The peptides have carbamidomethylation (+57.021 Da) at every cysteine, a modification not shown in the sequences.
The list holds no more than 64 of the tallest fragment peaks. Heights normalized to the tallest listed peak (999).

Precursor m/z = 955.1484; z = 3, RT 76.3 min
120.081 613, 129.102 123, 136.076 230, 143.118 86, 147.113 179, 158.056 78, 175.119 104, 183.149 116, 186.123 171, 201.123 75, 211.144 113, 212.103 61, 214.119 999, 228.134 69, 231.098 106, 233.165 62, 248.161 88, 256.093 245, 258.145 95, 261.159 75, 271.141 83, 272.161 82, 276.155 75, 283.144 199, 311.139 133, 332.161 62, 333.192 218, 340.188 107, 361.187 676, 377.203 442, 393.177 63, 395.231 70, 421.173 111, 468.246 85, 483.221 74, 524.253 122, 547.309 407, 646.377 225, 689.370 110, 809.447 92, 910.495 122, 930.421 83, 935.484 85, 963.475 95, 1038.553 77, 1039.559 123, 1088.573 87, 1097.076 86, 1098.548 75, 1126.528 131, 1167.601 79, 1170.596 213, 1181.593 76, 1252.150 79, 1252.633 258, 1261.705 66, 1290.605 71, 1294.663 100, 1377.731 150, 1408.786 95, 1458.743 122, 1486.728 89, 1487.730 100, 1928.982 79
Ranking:
- (carb)-GLFYFDNSFRPVPLEQTYVGITEK [confident, 99%]
Mods: carbamylation on the N-terminus
Error: +0.2 ppm
Bond coverage: 16 of 23
Source protein: U5 small nuclear ribonucleoprotein 200 kDa helicase (SNRNP200, O75643)
Residues: 672-695
Precursor neutral mass: 2862.423 Da
Stretches of unproven order: G1-L2, N7-R10, P11-V12, P13-L14, G20-I21
Annotation: 120.081 F immonium, 129.102 y1-H2O, 136.076 Y immonium, 147.113 y1, 183.149 internal-PL-CO, 186.123 a2, 211.144 internal-PL, 214.119 b2, 231.098 internal-TE, 233.165 internal-LF-CO, 258.145 y2-H2O, 261.159 internal-LF, 272.161 internal-GIT, 276.155 y2, 283.144 internal-FY-CO, 311.139 internal-FY, 333.192 a3, 340.188 internal-PLE, 361.187 b3, 377.203 y3, 393.177 internal-QTY, 468.246 internal-PLEQ, 524.253 b4, 547.309 y5, 646.377 y6, 689.370 y12²⁺, 809.447 y7, 910.495 y8, 1038.553 y9, 1039.559 y18²⁺, 1088.573 y19-NH3²⁺, 1097.076 y19²⁺, 1167.601 y10, 1170.596 y20²⁺, 1252.150 y21²⁺, 1290.605 b10, 1294.663 b22²⁺, 1377.731 y12, 1486.728 b12, 1487.730 b12 13C

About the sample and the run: Sample origin: Homo sapiens. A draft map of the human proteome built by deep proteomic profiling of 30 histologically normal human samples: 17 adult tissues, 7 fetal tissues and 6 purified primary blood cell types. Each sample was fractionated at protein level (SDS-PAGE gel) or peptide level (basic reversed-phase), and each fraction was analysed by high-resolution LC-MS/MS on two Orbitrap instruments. Experimental condition: clinical group: histologically normal; time: adult; material: monocytes; extract: basic reversed-phase peptide fractionation; method: basic reversed-phase fractionation, LTQ Orbitrap Elite; fraction: 05. Digestion was done with trypsin. The experiment used HCD for fragmentation.